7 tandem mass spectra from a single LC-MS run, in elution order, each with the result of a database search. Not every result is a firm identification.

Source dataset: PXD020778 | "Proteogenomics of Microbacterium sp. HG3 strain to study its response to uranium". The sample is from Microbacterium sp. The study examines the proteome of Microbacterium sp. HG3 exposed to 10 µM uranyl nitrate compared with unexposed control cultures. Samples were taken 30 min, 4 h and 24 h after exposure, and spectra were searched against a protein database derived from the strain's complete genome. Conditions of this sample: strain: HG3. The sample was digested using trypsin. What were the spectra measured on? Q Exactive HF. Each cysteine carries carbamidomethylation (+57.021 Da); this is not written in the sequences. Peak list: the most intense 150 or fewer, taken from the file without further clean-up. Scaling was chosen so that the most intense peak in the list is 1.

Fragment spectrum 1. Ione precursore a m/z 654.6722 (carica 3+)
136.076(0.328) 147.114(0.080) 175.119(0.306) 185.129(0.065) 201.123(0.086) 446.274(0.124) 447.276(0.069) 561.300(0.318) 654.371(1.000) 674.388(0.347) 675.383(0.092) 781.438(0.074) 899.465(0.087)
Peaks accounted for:
ion	m/z
y1 +R	175.119
y4 +ALS	446.274
y5 +D	561.300
y6 +L	674.388
b9	899.465
internal-AL	185.129
internal-LS	201.123
y4+i	447.276
Assignment: LERGDLSGASDSVLDALSR as its M+1 isotope (probable, 90%)
Bonds covered: 5 of 18
Stretches of unproven order: L1-A9, S10-V13, A16-S18

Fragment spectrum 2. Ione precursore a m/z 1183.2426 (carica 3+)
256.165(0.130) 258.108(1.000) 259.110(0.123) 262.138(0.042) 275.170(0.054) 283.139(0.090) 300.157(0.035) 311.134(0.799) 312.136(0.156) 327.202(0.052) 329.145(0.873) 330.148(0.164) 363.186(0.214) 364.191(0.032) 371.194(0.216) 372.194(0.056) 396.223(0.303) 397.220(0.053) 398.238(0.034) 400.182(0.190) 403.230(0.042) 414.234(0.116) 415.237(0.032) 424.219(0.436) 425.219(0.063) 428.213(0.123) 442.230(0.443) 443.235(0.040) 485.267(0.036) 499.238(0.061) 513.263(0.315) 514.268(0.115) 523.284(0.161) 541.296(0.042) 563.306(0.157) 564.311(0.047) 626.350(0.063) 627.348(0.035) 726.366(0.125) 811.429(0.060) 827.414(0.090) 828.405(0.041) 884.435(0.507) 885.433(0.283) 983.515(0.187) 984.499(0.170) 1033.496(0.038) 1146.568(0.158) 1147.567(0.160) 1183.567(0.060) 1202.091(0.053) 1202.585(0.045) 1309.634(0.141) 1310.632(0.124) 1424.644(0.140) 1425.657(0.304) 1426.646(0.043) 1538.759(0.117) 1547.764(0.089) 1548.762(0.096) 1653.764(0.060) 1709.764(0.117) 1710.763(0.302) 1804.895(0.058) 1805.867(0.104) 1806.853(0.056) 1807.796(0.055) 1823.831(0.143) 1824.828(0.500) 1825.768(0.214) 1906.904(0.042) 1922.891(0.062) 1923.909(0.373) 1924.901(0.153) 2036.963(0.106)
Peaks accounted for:
ion	m/z
y3 +GAK	275.170
y4 +Q	403.230
y10	1033.496
y15	1547.764
y18 +GTV	1804.895
y23(2+)	1202.091
b3 +DAA	258.108
b4 +I	371.194
b5 +A	442.230
b6 +A	513.263
b7 +L	626.350
b9 +NA	811.429
b5-18	424.219
a5	414.234
internal-AAI	256.165
internal-AAIA	327.202
internal-LNAE	428.213
b3+i	259.110
b4+i	372.194
a5+i	415.237
b5-18+i	425.219
b5+i	443.235
b6+i	514.268
b7+i	627.348
y23(2+)+i	1202.585
y15+i	1548.762
Assignment: DAAIAALNAEGM[Oxidation]PSWQ[Deamidated]VGTVGFGPRPAGEFEQGAK as its M+1 isotope (possible, 50%); or DAAIAALNAEGM[Oxidation]PSWQVGTVGFGPRPAGEFEQGAK as its M+2 isotope (unlikely, 35%)
The extra dalton could be deamidation or an isotope peak.

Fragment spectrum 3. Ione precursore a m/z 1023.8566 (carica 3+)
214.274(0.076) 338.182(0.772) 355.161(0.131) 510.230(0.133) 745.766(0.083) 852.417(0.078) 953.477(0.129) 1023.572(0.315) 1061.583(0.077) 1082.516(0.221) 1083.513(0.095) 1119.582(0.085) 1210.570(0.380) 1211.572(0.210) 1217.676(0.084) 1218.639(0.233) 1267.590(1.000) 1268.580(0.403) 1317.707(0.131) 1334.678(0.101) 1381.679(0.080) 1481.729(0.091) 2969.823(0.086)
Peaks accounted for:
ion	m/z
y2 +YR	338.182
y4 +GD	510.230
y7 +QTL	852.417
y8 +T	953.477
y9 +E	1082.516
y11 +GA	1210.570
y12 +G	1267.590
y14 +TI	1481.729
b11	1119.582
b12 +V	1218.639
b13 +V	1317.707
y9+i	1083.513
y11+i	1211.572
Assignment: LQ[Deamidated]LAHVAEAQGVVAAETIGGAETQTLGDYR (possible, 50%); or LQLAHVAEAQ[Deamidated]GVVAAETIGGAETQTLGDYR (unlikely, 35%)
Localization is not certain.

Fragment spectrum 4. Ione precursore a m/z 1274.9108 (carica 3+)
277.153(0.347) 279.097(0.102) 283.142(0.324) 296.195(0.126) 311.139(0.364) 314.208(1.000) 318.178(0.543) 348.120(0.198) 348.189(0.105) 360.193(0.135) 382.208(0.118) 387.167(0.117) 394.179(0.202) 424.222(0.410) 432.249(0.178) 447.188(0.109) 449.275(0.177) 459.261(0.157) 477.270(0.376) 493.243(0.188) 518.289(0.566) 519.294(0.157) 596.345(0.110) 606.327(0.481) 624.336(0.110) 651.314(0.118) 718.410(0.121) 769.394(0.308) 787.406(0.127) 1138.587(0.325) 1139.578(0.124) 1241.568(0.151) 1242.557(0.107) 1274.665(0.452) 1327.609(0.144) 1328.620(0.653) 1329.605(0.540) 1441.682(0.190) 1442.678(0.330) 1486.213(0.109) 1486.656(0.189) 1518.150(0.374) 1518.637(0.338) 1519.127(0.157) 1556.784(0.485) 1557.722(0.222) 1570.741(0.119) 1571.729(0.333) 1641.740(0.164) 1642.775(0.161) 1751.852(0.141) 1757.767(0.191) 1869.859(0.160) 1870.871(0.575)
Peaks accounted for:
ion	m/z
y6	651.314
y11	1138.587
y14 +FRD	1556.784
y28(2+)	1518.150
b3 +TVL	314.208
b4 +Y	477.270
b5 +F	624.336
b6 +Y	787.406
b3-18	296.195
b4-18	459.261
b5-18	606.327
b6-18	769.394
b29-17(2+)	1641.740
a4	449.275
a5	596.345
internal-PAAM[Oxidation]	387.167
internal-LYF	424.222
Assignment: TVLYFYPAAM[Oxidation]TPGCTTEACDFRDSISSLQGAGYR as its M+1 isotope (possible, 55%)

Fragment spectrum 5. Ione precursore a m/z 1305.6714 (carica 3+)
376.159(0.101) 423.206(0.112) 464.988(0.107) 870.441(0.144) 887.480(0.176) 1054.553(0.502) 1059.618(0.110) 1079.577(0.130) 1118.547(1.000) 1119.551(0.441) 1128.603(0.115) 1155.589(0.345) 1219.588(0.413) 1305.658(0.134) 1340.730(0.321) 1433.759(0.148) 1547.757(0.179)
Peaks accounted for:
ion	m/z
y3 +TM[Oxidation]R	423.206
y9	1118.547
y10 +T	1219.588
y12 +TL	1433.759
y13 +N	1547.757
b7	887.480
b11	1340.730
y9-64	1054.553
y10-64	1155.589
b7-17	870.441
internal-NNF	376.159
y9+i	1119.551
Assignment: LVNNFWLPEKVPLSNDVQSWNTLTPDEQLLTM[Oxidation]R as its M+1 isotope (possible, 55%)

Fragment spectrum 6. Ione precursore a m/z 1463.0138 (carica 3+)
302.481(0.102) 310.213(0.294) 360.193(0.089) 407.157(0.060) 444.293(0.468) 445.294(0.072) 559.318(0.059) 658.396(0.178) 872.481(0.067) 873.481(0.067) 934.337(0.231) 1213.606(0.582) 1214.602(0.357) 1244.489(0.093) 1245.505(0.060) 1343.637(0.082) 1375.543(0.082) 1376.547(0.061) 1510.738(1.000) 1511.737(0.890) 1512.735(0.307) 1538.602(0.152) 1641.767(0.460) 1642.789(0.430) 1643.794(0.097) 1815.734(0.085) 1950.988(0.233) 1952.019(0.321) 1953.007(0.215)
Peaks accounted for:
ion	m/z
y4	444.293
y5 +D	559.318
y6 +V	658.396
y8 +VD	872.481
y11 +PED	1213.606
y14 +PAE	1510.738
y15 +M	1641.767
y18 +PLV	1950.988
b8	934.337
b11 +PNV	1244.489
b12 +M	1375.543
b13 +Y	1538.602
internal-PLV	310.213
internal-YNE	407.157
y4+i	445.294
y8+i	873.481
y11+i	1214.602
b12+i	1376.547
y14+i	1511.737
y14+2i	1512.735
Assignment: M[Oxidation]YGGQHEDPNVMYYITLYNEPLVMPAEPEDVDVDGIVR as its M+2 isotope (probable, 85%)
Bonds covered: 12 of 37
Stretches of unproven order: M1-D8, P9-V11, Y14-E20, P21-V23, P25-E27, P28-D30, V31-D32, G35-R38

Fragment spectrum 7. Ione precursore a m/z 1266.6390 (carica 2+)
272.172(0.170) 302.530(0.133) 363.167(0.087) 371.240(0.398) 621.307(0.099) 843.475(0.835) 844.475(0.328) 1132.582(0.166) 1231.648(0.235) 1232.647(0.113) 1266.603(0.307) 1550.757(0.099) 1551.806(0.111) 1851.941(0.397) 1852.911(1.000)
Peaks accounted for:
ion	m/z
y2 +PR	272.172
y3 +V	371.240
y7	843.475
y10 +SSD	1132.582
y11 +V	1231.648
y14 +GYV	1550.757
y17 +PGF	1851.941
internal-AFSG	363.167
internal-PGFGYV	621.307
y7+i	844.475
y11+i	1232.647
Assignment: VAFSGFAPGFGYVVSSDPLFDVPR as its M+1 isotope (probable, 90%)
Bonds covered: 7 of 23
Stretches of unproven order: V1-A7, P8-F10, G11-V13, S15-D17, P18-D21, P23-R24